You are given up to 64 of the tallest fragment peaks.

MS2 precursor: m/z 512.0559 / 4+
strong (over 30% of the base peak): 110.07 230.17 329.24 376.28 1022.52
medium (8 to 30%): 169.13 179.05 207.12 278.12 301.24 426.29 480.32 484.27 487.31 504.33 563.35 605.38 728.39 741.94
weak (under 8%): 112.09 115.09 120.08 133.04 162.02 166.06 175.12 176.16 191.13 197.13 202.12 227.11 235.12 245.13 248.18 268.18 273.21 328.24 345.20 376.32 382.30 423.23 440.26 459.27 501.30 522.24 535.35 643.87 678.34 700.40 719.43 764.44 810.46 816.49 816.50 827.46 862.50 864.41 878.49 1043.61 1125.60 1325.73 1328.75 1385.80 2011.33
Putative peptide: [TMT6plex]-VPHPVSRPLNNTQK[TMT6plex]
Reliability: 99%
Modified residues: a TMT 6/10/11-plex tag on the N-terminus and a TMT 6/10/11-plex tag on K14
Calculated mass: 2044.1947 Da
Error: -0.1 ppm
Intensity explained: 65%
Backbone bonds with an ion: 10 of 13
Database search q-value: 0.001
Protein's organism: Homo sapiens
Neutral mass: 2044.194 Da
Peptide ends: one end was not made by the enzyme
Residues the ladder does not order: S6-R7, P8-N10
Interpreted peaks: 110.07: immonium H; 112.09: immonium R-NH3; 169.13: internal PV-CO; 197.13: internal PV; 207.12: internal PH-CO; 230.17: whole tag; 235.12: internal PH; 301.24: a1; 329.24: b1; 376.28: y1; 426.29: b2; 440.26: internal PVSR; 487.31: y2-NH3; 504.33: y2; 535.35: a3; 563.35: b3; 605.38: y3; 643.87: y9^2; 719.43: y4; 741.94: y11^2; 810.46: y12^2; 1043.61: y7; 1385.80: y10

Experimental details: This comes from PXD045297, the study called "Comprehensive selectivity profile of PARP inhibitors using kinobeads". The biological material was derived from Homo sapiens. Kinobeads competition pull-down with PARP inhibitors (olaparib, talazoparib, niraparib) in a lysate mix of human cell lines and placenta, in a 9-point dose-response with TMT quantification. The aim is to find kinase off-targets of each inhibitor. The sample: material: lysate mix of HEK293, K-562, HepG2 cells and placenta; method: kinobeads pull-down, TMT labelled. Digestion: trypsin.